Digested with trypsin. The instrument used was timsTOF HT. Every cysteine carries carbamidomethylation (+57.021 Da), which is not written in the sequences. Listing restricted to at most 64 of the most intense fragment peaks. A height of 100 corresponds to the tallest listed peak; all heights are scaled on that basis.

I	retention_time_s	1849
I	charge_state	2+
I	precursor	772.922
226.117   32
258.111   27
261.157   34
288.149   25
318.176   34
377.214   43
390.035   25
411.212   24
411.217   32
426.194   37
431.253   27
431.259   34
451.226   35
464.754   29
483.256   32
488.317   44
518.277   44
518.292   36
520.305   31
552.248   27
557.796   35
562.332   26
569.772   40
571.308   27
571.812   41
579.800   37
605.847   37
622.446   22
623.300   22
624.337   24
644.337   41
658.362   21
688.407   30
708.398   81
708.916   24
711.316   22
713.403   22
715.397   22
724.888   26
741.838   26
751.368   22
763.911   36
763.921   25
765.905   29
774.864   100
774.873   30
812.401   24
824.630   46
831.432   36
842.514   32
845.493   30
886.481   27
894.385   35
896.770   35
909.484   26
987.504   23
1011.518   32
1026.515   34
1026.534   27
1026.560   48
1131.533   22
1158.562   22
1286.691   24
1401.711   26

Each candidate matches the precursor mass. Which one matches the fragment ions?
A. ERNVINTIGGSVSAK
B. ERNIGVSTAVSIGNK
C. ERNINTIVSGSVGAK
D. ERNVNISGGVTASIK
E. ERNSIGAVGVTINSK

B, ERNIGVSTAVSIGNK.

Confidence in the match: 0.95
Peak assignments: y(2) 261.157, y(3) 318.176, y(4) 431.259, b(9)²⁺ 464.754, y(5) 518.292, b(11)²⁺ 557.796, y(7) 688.407, y(14)²⁺ 708.398, precursor-H2O²⁺ 763.921